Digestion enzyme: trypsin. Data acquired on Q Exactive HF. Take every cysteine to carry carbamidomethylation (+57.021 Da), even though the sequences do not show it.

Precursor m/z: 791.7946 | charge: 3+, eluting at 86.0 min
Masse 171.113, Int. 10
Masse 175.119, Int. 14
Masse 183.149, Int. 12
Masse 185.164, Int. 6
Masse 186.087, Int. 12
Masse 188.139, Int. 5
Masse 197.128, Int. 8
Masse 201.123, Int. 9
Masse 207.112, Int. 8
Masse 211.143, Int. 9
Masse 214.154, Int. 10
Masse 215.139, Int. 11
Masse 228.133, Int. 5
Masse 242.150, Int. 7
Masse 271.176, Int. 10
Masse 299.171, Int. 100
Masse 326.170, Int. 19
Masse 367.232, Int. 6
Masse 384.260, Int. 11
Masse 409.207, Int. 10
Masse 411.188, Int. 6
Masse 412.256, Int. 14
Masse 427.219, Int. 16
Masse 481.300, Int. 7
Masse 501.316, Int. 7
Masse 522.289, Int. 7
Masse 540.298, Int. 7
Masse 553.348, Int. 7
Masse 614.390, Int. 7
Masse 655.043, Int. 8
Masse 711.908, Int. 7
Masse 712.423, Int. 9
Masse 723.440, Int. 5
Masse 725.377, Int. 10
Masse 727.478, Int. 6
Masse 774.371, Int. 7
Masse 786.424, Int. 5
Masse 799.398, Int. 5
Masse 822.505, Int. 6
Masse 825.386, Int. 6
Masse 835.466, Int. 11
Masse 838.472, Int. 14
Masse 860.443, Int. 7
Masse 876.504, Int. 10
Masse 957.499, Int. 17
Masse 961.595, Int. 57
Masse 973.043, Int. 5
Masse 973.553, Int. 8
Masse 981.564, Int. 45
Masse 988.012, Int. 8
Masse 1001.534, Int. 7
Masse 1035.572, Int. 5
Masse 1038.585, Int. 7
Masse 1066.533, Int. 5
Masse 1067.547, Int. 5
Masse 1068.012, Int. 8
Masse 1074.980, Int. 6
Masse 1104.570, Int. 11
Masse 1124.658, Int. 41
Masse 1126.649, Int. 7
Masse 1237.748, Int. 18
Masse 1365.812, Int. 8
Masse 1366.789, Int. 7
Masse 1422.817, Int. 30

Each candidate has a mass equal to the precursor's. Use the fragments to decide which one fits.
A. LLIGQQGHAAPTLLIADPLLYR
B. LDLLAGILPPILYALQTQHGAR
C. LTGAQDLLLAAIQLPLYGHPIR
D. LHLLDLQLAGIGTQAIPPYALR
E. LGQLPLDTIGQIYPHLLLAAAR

E, i.e. LGQLPLDTIGQIYPHLLLAAAR. How many b and y ions does each candidate match? 1 for A, 1 for B, 2 for C, 1 for D and 17 for E.

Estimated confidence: 99%
Interpreted peaks: 171.113 (b2+), 175.119 (y1+), 183.149 (int. LP-CO), 186.087 (int. GQ), 197.128 (int. TI-H2O), 211.143 (int. LP), 214.154 (int. QL-CO), 215.139 (int. TI), 242.150 (int. QL), 271.176 (a3+), 299.171 (b3+), 326.170 (int. PLD), 384.260 (a4+), 412.256 (b4+), 427.219 (int. PLDT), 481.300 (y9++), 501.316 (y5+), 614.390 (y6+), 711.908 (y13++), 727.478 (y7+), 838.472 (b8+), 876.504 (y16++), 961.595 (y9+), 973.043 (y18-NH3++), 973.553 (y18-NH3++ isotope), 981.564 (y18++), 1124.658 (y10+), 1237.748 (y11+), 1365.812 (y12+), 1422.817 (y13+)